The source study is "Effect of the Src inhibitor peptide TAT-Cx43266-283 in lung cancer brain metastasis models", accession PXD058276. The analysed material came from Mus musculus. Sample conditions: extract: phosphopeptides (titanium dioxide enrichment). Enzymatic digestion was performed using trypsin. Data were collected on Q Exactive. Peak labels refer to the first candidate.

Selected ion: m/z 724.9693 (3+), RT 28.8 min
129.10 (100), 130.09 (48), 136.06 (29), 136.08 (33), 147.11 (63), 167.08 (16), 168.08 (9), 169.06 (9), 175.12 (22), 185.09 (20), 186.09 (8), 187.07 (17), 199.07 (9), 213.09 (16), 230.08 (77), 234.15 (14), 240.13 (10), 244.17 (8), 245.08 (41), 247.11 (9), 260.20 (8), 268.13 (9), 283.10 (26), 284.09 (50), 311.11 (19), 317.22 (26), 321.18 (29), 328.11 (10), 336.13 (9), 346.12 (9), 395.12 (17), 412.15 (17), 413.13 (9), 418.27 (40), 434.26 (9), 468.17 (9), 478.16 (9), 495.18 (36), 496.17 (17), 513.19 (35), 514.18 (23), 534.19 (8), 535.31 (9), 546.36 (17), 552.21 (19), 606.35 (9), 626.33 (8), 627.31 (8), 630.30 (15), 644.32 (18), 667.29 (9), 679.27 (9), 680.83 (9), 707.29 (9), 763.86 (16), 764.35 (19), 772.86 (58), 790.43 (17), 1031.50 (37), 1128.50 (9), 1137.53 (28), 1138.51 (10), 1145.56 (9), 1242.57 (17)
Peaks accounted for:
147.11 → y1+
260.20 → y2+
317.22 → y3+
418.27 → y4+
546.36 → y5+
790.43 → y7+
186.09 → b2+
129.10 → y1-H2O+
130.09 → y1-NH3+
1031.50 → y10-H3PO4+
630.30 → y12-H3PO4++
680.83 → y13-H3PO4++
772.86 → y15-H3PO4++
168.08 → b2-H2O+
169.06 → b2-NH3+
283.10 → b3-H2O+
284.09 → b3-NH3+
412.15 → b4-H2O+
413.13 → b4-NH3+
513.19 → b5-H2O+
514.18 → b5-NH3+
167.08 → internal PS-H2O
185.09 → internal PS
245.08 → internal DE
328.11 → internal DET-H2O
346.12 → internal DET
Potential peptides:
1) QGDETPSTNNGS[+79.9663]DDEKTGLK, probability 0.99
Molecular formula: C82H134N25O42P; Monoisotopic mass: 2171.8856 Da; Intensity explained: 54%; Cleavages seen: 7 of 19; Protein match: Rab GTPase-activating protein 1 (Rabgap1, A2AWA9); Protein's organism: Mus musculus